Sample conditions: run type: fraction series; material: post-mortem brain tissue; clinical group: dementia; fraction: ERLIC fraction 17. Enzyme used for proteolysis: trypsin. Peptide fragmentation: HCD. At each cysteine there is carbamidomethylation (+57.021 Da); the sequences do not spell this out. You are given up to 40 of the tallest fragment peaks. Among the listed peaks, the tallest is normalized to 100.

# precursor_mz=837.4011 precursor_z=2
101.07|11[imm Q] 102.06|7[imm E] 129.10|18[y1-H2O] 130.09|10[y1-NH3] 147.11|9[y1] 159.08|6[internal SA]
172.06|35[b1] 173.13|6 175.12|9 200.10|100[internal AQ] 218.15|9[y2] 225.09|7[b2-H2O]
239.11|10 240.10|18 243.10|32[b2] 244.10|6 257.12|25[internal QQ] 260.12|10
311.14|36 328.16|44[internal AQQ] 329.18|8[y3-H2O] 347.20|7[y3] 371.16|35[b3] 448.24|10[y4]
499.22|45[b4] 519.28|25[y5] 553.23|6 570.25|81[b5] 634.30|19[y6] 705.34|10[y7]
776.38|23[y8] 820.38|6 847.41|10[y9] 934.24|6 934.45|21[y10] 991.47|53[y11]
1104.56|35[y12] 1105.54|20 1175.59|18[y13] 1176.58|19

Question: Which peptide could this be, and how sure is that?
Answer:
1) (ac)-EAQQALGSAAADATEAK [secure]